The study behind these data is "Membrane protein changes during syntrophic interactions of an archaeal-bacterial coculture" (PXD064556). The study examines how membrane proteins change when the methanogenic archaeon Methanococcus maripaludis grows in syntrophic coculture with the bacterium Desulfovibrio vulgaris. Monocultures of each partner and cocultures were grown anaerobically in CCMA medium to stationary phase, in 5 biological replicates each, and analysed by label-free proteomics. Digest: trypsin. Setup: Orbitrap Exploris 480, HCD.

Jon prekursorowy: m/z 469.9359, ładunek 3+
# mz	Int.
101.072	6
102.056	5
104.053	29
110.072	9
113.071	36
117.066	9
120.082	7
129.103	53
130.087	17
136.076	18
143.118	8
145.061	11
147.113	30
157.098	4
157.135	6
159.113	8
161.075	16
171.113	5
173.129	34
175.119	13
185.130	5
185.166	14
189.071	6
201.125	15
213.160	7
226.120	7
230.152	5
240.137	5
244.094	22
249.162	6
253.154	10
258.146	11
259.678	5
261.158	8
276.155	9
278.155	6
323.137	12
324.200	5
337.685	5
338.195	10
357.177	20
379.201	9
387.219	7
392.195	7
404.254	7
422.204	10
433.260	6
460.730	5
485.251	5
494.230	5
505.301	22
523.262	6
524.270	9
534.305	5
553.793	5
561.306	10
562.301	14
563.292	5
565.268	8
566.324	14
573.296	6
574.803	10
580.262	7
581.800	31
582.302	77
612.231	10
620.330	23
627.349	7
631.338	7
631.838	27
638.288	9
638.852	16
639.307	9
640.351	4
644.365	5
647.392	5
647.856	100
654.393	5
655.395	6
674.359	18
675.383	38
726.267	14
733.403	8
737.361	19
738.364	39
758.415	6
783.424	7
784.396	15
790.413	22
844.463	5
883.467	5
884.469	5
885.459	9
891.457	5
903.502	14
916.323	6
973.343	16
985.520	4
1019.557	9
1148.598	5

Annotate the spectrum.
immonium E (102.056) | y1-H2O (129.103) | y1-NH3 (130.087) | immonium Y (136.076) | y1 (147.113) | a2 (249.162) | y4^2+ (253.154) | y2-H2O (258.146) | y2 (276.155) | b5^2+ (338.195) | y3-NH3 (387.219) | y3 (404.254) | b3 (433.260) | y4 (505.301) | internal-YRIE (562.301) | y9^2+ (566.324) | y5 (620.330) | b10^2+ (631.338) | y10-H2O^2+ (638.852) | a5 (647.392) | y10^2+ (647.856) | b5 (675.383) | y6 (733.403) | b7 (903.502)

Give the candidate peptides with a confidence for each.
{"IYRIEIDTKEK": "high"}

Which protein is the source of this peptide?
Phosphoribosylformylglycinamidine synthase subunit PurL (purL, Q6M0T9, Methanococcus maripaludis), residues 12 to 22.

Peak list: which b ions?
b3, b5, b7 and b10.

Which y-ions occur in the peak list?
y1, y2, y3, y4, y5, y6, y9 and y10.

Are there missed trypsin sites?
The peptide has 2, after R3 and K9.